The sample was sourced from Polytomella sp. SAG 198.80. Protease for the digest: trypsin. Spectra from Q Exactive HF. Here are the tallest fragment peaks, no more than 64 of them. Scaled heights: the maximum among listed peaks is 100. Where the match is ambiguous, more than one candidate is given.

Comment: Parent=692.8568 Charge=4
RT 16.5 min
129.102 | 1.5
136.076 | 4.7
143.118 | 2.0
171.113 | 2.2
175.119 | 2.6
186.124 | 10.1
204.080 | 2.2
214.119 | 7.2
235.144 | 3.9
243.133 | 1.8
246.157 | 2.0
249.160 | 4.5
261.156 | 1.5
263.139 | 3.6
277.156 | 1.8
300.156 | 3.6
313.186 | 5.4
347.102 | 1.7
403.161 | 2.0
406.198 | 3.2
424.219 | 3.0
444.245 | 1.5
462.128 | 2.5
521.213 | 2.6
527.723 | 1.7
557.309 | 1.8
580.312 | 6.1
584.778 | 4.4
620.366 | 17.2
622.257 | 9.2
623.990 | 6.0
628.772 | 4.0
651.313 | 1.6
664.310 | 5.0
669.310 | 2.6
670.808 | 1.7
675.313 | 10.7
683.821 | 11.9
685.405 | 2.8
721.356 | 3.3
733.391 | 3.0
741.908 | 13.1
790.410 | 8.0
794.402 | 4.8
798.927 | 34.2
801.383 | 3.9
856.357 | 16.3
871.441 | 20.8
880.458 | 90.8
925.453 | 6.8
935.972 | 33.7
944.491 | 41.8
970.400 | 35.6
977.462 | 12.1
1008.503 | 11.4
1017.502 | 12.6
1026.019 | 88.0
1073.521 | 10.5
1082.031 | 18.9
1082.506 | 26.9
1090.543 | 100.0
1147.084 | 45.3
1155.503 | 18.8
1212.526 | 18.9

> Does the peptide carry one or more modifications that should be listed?
No modification to report.

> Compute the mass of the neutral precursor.
The neutral mass is 2767.398 Da, from (m/z − 1.00728) × 4.

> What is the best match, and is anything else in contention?
NVVYIEYQYNNEPVKTEKPERR (firm)

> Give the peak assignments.
  136.08 immonium Y
  175.12 y(1)
  186.12 a(2)
  214.12 b(2)
  235.14 VY-CO internal
  243.13 IE internal
  249.16 YI-CO internal
  263.14 VY internal
  277.16 YI internal
  313.19 b(3)
  406.20 YIE internal
  557.31 y(4)
  620.37 y(10)^2
  685.41 y(5)
  733.39 y(12)-NH3^2
  741.91 y(12)^2
  790.41 y(13)-NH3^2
  798.93 y(13)^2
  880.46 y(14)^2
  935.97 y(15)-NH3^2
  944.49 y(15)^2
  1017.50 y(16)-NH3^2
  1026.02 y(16)^2
  1082.03 y(17)-NH3^2
  1090.54 y(17)^2
  1147.08 y(18)^2

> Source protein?
Hyaluronan/mRNA-binding protein domain-containing protein (PPAR00522_LOCUS22062, A0A7S0YTW5, Polytomella parva), residues 100 to 121.